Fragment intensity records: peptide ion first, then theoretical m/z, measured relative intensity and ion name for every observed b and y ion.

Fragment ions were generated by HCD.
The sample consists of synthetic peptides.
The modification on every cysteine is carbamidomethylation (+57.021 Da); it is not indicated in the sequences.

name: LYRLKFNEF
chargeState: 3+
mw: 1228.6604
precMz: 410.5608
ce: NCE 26
mz: [166.086, 277.155, 411.255, 433.256, 468.277, 477.264, 532.798, 546.340, 558.795, 674.435, 821.503, 953.520]
height: [100, 4, 12, 15, 20, 8, 53, 12, 65, 8, 6, 1]
label: ["y1", "b2", "b6²⁺", "b3", "b7²⁺", "y7²⁺", "b8²⁺", "b4", "y8²⁺", "b5", "b6", "y7"]

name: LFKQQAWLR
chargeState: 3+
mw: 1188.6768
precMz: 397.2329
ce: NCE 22
mz: [175.119, 237.645, 261.160, 288.203, 323.190, 358.708, 401.222, 465.269, 474.282, 517.313, 538.804, 545.319, 673.378, 716.409, 801.437]
height: [3, 1, 5, 7, 2, 2, 1, 53, 21, 2, 100, 9, 5, 1, 13]
label: ["y1", "y3²⁺", "b2", "y2", "b5²⁺", "b6²⁺", "y6²⁺", "y7²⁺", "y3", "b4", "y8²⁺", "y4", "y5", "b6", "y6"]

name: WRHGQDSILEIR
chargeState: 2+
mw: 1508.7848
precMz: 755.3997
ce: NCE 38
mz: [175.119, 288.203, 343.188, 390.680, 417.246, 434.196, 480.247, 490.738, 530.330, 537.268, 547.281, 584.309, 611.802, 643.414, 662.360, 665.327, 730.446, 780.354, 845.473, 867.386, 973.531, 980.470, 1030.553, 1093.554, 1167.612, 1222.596]
height: [82, 100, 30, 5, 5, 19, 3, 14, 6, 3, 5, 26, 8, 3, 7, 5, 57, 45, 12, 9, 8, 14, 44, 7, 40, 46]
label: ["y1", "y2", "b2", "b6²⁺", "y3", "b7²⁺", "b3", "b8²⁺", "y4", "b4", "b9²⁺", "y10²⁺", "b10²⁺", "y5", "y11²⁺", "b5", "y6", "b6", "y7", "b7", "y8", "b8", "y9", "b9", "y10", "b10"]

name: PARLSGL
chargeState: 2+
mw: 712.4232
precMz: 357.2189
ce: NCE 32
mz: [132.102, 169.097, 189.123, 219.645, 263.161, 276.155, 291.672, 325.198, 389.239, 438.282, 525.314, 545.341, 582.336, 616.378]
height: [20, 3, 10, 1, 6, 3, 3, 15, 2, 4, 9, 16, 29, 100]
label: ["y1", "b2", "y2", "b4²⁺", "b5²⁺", "y3", "b6²⁺", "b3", "y4", "b4", "b5", "y5", "b6", "y6"]

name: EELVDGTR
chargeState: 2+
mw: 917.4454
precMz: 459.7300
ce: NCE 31
mz: [175.119, 259.092, 333.188, 372.177, 448.215, 547.283, 660.367, 789.410]
height: [34, 25, 85, 3, 100, 72, 48, 7]
label: ["y1", "b2", "y3", "b3", "y4", "y5", "y6", "y7"]

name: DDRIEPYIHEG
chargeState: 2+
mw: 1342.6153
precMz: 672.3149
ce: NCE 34
mz: [205.082, 231.061, 315.148, 342.141, 363.674, 387.162, 445.206, 455.225, 500.246, 501.748, 557.288, 570.278, 614.801, 629.289, 634.799, 715.341, 726.342, 889.405, 957.468, 1002.489, 1139.548]
height: [3, 2, 1, 86, 10, 8, 4, 7, 3, 3, 7, 28, 11, 31, 17, 8, 5, 60, 2, 100, 2]
label: ["y2", "b2", "b5²⁺", "y3", "b6²⁺", "b3", "b7²⁺", "y4", "b4", "b8²⁺", "y9²⁺", "b9²⁺", "y10²⁺", "b5", "b10²⁺", "y6", "b6", "b7", "y8", "b8", "b9"]

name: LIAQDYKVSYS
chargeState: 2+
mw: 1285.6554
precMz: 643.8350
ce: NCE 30
mz: [106.050, 227.175, 269.113, 298.213, 356.145, 426.271, 495.232, 583.309, 746.372, 861.399, 931.525, 989.457, 1018.557, 1060.495]
height: [14, 100, 36, 18, 8, 7, 10, 21, 28, 53, 12, 19, 11, 80]
label: ["y1", "b2", "y2", "b3", "y3", "b4", "y8²⁺", "y5", "y6", "y7", "b8", "y8", "b9", "y9"]